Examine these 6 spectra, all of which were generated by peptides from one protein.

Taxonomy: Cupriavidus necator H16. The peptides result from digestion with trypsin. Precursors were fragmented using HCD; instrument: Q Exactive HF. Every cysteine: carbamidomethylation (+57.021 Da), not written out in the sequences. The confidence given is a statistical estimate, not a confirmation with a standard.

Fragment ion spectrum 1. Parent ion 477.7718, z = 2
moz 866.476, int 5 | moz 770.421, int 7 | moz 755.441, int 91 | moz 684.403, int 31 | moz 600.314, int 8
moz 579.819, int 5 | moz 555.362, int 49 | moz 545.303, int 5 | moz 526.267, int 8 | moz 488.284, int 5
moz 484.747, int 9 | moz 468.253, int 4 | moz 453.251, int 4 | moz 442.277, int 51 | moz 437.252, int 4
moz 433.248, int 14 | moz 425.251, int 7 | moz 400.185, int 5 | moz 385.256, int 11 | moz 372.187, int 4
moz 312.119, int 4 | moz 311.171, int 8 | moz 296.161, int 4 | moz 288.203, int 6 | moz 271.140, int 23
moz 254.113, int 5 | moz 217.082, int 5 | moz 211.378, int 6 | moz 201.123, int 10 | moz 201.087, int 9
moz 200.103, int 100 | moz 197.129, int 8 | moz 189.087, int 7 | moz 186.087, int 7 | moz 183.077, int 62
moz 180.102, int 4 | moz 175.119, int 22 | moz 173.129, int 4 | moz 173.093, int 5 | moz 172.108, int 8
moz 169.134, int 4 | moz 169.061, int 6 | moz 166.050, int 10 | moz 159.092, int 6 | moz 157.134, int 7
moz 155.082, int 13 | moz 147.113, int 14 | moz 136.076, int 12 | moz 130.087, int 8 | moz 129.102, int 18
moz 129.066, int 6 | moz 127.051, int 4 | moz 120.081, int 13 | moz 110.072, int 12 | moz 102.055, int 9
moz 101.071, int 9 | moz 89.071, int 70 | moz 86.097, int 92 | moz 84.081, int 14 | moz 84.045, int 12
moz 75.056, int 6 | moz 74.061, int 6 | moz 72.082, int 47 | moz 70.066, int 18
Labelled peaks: 70.066 immonium P | 84.045 immonium E-H2O | 86.097 immonium L/I | 101.071 immonium Q | 102.055 immonium E | 155.082 internal-GP | 172.108 a2 | 173.093 internal-AE-CO | 175.119 y1 | 183.077 b2-NH3 | 200.103 b2 | 201.087 internal-AE | 254.113 b3-NH3 | 271.140 b3 | 288.203 y2 | 372.187 a4 | 385.256 y3 | 400.185 b4 | 425.251 y4-NH3 | 433.248 y8-H2O++ | 442.277 y4 | 555.362 y5 | 684.403 y6 | 755.441 y7 | 866.476 y8-NH3
Best hit: AQAELGPLR, very high, 99%

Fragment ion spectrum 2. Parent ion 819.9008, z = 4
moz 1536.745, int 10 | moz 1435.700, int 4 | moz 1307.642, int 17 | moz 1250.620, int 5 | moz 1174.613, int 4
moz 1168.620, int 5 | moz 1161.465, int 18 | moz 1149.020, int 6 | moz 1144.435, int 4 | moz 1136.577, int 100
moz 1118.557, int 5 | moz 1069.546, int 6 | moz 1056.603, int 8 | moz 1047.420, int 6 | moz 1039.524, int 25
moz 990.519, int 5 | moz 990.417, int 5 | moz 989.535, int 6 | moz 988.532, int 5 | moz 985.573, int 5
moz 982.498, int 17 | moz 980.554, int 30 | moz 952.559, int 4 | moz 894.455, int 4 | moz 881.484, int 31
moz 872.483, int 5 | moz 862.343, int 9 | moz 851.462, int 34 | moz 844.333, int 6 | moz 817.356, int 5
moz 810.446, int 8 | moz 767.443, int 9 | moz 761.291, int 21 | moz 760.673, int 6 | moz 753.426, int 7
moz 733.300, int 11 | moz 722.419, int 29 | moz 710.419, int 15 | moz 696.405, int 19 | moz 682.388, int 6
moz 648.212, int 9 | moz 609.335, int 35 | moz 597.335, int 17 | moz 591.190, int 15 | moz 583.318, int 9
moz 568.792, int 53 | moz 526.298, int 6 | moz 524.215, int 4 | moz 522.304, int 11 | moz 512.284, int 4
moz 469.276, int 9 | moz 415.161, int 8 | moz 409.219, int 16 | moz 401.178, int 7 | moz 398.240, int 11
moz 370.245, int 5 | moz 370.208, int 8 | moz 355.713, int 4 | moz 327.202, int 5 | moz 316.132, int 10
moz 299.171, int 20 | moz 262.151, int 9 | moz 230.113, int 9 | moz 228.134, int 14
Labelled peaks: 228.134 b3 | 230.113 internal-TQ | 262.151 y2 | 299.171 b4 | 316.132 internal-PAM[+15.9949] | 327.202 internal-VGAV | 370.208 internal-AVAQ | 370.245 a5 | 398.240 b5 | 401.178 internal-TQGN | 409.219 y3 | 415.161 internal-PGME | 469.276 b6 | 522.304 y4 | 568.792 y10++ | 591.190 internal-PAM[+15.9949]CD | 597.335 b7 | 609.335 y5 | 648.212 internal-PAM[+15.9949]CDG | 696.405 b8 | 722.419 y6 | 767.443 b9 | 851.462 y7 | 881.484 b11 | 952.559 a12 | 980.554 b12 | 982.498 y8 | 1039.524 y9 | 1118.557 y10-H2O | 1136.577 y10 | 1149.020 y21++ | 1250.620 y11 | 1307.642 y12 | 1435.700 y13 | 1536.745 y14
Best hit: AVGAVAQVAGGVPAM[+15.9949]CDGITQGNPGMELSLFSR, very high, 99%

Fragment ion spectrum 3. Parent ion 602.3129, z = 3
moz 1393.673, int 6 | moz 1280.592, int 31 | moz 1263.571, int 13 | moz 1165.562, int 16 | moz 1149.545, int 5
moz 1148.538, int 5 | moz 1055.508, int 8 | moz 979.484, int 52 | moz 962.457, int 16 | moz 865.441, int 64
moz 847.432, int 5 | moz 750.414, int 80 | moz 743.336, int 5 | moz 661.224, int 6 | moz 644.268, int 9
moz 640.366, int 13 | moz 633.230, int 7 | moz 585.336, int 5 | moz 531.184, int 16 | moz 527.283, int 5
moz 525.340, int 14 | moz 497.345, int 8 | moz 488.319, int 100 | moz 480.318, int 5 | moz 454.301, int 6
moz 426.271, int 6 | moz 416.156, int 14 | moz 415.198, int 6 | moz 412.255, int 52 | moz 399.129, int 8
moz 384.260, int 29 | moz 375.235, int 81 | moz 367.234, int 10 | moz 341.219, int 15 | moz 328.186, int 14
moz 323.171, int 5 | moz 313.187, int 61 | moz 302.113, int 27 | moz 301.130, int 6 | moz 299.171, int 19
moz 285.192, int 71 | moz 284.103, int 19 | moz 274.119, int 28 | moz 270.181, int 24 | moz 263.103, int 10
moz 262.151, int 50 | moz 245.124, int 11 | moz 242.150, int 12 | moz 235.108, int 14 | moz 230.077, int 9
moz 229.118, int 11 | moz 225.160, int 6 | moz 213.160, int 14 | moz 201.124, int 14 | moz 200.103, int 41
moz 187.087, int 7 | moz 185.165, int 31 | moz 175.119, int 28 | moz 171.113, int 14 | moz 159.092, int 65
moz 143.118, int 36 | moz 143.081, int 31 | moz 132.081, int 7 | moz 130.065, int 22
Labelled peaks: 143.081 b2 | 143.118 internal-GI-CO | 159.092 immonium W | 171.113 internal-GI | 175.119 y1 | 185.165 internal-IV-CO | 200.103 b3 | 201.124 internal-LS | 213.160 internal-IV | 229.118 internal-ID | 230.077 internal-ND | 235.108 internal-DF-CO | 242.150 internal-AGI | 245.124 y2-NH3 | 262.151 y2 | 263.103 internal-DF | 270.181 internal-GIV | 274.119 internal-DW-CO | 285.192 a4 | 301.130 internal-WN | 302.113 internal-DW | 313.187 b4 | 328.186 internal-VID | 341.219 internal-AGIV | 375.235 y3 | 384.260 a5 | 412.255 b5 | 415.198 internal-IDW | 416.156 internal-DWN | 488.319 y4 | 497.345 a6 | 525.340 b6 | 531.184 internal-DWND | 585.336 y5-H2O | 640.366 b7 | 750.414 y6 | 847.432 y7-H2O | 865.441 y7 | 962.457 y8-NH3 | 979.484 y8 | 1055.508 b10 | 1148.538 y9-NH3 | 1149.545 y9-NH3 13C | 1165.562 y9 | 1263.571 y10-NH3 | 1280.592 y10 | 1393.673 y11
Best hit: AAGIVIDWNDFDLLSR, very high, 99%

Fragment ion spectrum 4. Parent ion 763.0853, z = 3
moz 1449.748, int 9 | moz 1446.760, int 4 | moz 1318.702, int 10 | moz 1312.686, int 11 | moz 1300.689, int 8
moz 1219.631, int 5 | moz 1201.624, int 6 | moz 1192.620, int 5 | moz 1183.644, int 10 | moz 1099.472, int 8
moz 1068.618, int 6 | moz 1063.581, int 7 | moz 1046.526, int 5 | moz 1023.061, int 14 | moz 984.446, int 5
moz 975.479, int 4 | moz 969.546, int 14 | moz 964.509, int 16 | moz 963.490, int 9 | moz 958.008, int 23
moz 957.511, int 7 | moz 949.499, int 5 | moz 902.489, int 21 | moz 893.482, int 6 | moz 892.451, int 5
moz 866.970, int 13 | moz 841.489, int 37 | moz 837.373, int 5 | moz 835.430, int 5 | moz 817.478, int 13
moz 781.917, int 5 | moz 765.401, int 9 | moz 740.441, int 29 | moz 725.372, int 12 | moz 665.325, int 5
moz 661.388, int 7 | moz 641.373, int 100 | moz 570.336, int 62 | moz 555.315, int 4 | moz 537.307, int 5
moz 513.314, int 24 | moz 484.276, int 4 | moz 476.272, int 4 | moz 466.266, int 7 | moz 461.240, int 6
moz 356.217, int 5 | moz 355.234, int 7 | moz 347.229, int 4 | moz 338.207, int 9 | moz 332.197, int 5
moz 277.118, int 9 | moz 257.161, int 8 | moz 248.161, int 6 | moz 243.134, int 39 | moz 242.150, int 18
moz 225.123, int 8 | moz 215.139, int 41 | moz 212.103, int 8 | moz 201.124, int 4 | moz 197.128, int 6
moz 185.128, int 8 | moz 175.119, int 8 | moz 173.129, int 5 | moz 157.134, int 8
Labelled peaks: 173.129 internal-TV-CO | 175.119 y1 | 201.124 internal-TV | 212.103 internal-GPG | 215.139 a2 | 225.123 b2-H2O | 242.150 internal-LQ | 243.134 b2 | 257.161 y5++ | 338.207 b3-H2O | 355.234 internal-LLQ | 356.217 b3 | 466.266 b4-H2O | 476.272 y10-H2O++ | 484.276 b4 | 513.314 y5 | 537.307 b5-H2O | 555.315 b5 | 570.336 y6 | 641.373 y7 | 725.372 y14++ | 740.441 y8 | 765.401 b14-H2O++ | 781.917 y15++ | 841.489 y9 | 866.970 y17++ | 893.482 y18-H2O++ | 902.489 y18++ | 957.511 y19-H2O++ | 958.008 y19-NH3++ | 969.546 y10 | 1023.061 y20++ | 1068.618 y11 | 1183.644 y12 | 1201.624 b11-H2O | 1219.631 b11 | 1300.689 b12-H2O | 1312.686 y13 | 1318.702 b12 | 1446.760 b13 | 1449.748 y14
Best hit: ELLQAGLLHEDVQTVAGPGLAR, very high, 99%
Likely also present: AIFEVM[+15.9949]GVTNVVTK [z=2] - 185.128 b2 | 248.161 y2 | 332.197 b3 | 347.229 y3 | 461.240 b4 | 661.388 y6 | 817.478 y8 | 964.509 y9 | 1063.581 y10 | 1192.620 y11

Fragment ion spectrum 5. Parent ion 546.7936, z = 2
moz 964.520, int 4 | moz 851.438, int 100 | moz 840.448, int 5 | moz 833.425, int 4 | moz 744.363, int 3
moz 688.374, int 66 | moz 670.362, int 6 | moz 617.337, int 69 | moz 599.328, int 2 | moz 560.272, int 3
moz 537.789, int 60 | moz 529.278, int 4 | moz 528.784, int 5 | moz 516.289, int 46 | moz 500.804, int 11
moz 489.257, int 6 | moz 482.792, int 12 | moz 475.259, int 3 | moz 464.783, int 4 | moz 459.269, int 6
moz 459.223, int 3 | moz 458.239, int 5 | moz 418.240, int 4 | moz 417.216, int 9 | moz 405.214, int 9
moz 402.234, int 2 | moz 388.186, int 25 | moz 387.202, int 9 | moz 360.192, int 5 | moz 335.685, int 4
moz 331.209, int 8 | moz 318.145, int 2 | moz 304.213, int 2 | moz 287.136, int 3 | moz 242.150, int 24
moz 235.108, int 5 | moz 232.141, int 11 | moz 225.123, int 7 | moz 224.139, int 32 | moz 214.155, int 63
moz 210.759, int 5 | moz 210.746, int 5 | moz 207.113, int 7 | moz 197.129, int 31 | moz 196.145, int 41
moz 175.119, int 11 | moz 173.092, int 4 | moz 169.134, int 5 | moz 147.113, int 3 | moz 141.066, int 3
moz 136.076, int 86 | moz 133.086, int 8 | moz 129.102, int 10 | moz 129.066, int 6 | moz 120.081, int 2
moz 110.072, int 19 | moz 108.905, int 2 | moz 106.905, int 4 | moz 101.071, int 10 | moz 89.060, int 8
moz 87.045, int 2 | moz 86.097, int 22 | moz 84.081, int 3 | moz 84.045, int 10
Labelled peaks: 84.045 immonium Q-NH3 | 86.097 immonium L/I | 101.071 a1 | 136.076 immonium Y | 173.092 internal-AT | 175.119 y1 | 207.113 internal-YA-CO | 214.155 a2 | 224.139 b2-H2O | 225.123 b2-NH3 | 232.141 y2 | 235.108 internal-YA | 242.150 b2 | 287.136 internal-TGQ | 331.209 y3 | 335.685 y7-H2O++ | 387.202 b3-H2O | 388.186 b3-NH3 | 405.214 b3 | 417.216 y8-H2O++ | 458.239 b4-H2O | 459.223 b4-NH3 | 459.269 y4 | 516.289 y5 | 537.789 p-H2O++ | 560.272 b5-NH3 | 599.328 y6-H2O | 617.337 y6 | 670.362 y7-H2O | 688.374 y7 | 744.363 b7-H2O | 833.425 y8-H2O | 851.438 y8 | 964.520 y9
Best hit: QLYATGQVGR, very high, 99%

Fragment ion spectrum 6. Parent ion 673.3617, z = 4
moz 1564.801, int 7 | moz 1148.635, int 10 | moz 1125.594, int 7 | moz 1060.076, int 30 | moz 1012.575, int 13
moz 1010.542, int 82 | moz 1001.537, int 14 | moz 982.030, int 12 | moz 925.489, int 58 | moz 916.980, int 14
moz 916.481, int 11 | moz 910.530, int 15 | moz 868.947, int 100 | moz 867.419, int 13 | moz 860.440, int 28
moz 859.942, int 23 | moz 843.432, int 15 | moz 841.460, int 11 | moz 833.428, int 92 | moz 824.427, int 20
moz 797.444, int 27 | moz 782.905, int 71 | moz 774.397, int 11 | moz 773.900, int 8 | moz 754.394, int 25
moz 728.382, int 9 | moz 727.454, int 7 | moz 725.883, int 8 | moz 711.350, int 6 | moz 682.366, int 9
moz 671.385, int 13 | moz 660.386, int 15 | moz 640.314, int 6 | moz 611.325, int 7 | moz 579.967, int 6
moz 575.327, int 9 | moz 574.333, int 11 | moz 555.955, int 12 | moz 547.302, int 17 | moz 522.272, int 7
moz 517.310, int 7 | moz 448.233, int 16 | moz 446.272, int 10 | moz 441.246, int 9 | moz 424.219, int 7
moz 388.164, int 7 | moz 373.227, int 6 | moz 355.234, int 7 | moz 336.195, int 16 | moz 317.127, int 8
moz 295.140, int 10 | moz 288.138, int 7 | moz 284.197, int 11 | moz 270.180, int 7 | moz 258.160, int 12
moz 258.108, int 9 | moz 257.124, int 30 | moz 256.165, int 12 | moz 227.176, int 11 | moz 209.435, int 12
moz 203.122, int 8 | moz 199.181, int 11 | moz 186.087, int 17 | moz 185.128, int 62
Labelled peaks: 185.128 b2 | 186.087 internal-AN | 199.181 internal-LL-CO | 227.176 internal-LL | 256.165 b3 | 257.124 internal-ANA | 270.180 internal-VGL | 284.197 internal-GLL | 288.138 internal-MVG | 317.127 internal-NAM | 355.234 internal-GLLA | 388.164 internal-ANAM | 424.219 b5-NH3 | 441.246 b5 | 448.233 y4 | 522.272 y15+++ | 547.302 y5 | 555.955 y16+++ | 660.386 y6 | 682.366 y12++ | 711.350 b8-NH3 | 725.883 y13++ | 728.382 b8 | 754.394 y14++ | 773.900 y15-H2O++ | 774.397 y15-NH3++ | 782.905 y15++ | 797.444 y7 | 824.427 b9-NH3 | 833.428 y16++ | 841.460 b9 | 859.942 y17-H2O++ | 860.440 y17-NH3++ | 868.947 y17++ | 910.530 y8 | 916.481 y18-H2O++ | 916.980 y18-NH3++ | 925.489 y18++ | 982.030 y19++ | 1001.537 y20-H2O++ | 1010.542 y20++ | 1060.076 y21++ | 1125.594 y22++ | 1148.635 y10 | 1564.801 y15
Best hit: AIANAMVGLLATGGSTNHTIHLVAMAR, very high, 99%

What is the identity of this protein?
Phosphogluconate dehydratase (edd1, Q0KCF2).

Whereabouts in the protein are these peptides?
AQAELGPLR (34-42), AVGAVAQVAGGVPAMCDGITQGNPGMELSLFSR (101-133), QLYATGQVGR (199-208), AIANAMVGLLATGGSTNHTIHLVAMAR (290-316), AAGIVIDWNDFDLLSR (317-332), ELLQAGLLHEDVQTVAGPGLAR (363-384).

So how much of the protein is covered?
117 of 631 residues covered (19%).